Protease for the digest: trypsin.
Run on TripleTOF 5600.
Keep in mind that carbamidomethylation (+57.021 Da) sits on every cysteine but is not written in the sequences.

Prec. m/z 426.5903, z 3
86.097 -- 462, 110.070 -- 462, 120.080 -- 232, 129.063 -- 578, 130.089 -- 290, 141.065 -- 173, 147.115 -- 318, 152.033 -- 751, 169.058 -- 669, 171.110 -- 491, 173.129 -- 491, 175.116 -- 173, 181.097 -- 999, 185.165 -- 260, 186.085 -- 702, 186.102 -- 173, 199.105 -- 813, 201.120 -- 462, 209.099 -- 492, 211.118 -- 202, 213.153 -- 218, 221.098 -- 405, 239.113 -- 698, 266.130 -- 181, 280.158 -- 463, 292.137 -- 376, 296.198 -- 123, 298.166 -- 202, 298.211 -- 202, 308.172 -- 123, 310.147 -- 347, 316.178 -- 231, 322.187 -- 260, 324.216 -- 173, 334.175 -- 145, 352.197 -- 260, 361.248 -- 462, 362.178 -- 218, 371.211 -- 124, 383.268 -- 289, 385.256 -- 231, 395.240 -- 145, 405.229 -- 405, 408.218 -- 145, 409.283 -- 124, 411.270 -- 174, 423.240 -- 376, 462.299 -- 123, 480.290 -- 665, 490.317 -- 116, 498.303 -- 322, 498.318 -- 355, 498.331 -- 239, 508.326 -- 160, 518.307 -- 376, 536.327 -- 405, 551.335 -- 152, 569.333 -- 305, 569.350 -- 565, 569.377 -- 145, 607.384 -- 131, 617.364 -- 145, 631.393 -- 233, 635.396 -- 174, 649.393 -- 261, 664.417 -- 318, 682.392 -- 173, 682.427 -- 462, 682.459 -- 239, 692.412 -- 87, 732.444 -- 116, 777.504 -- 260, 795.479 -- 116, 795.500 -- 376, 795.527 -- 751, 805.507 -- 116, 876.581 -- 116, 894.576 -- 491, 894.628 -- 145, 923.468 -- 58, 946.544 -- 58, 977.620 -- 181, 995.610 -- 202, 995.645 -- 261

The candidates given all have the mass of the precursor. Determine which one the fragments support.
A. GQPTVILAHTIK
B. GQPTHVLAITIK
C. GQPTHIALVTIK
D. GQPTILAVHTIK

It is A, GQPTVILAHTIK.

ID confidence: high
Labelled peaks: 86.097 (imm(L/I)); 110.070 (imm(H)); 130.089 (y1-NH3); 147.115 (y1); 169.058 (b2-NH3); 186.085 (b2); 298.211 (internal-ILA); 322.187 (internal-LAH); 352.197 (internal-HTI); 361.248 (y3); 480.290 (y4-H2O); 498.303 (y4); 498.318 (y9++); 551.335 (y5-H2O); 569.333 (y5); 664.417 (y6-H2O); 682.427 (y6); 777.504 (y7-H2O); 795.500 (y7); 876.581 (y8-H2O); 894.576 (y8); 977.620 (y9-H2O); 995.610 (y9)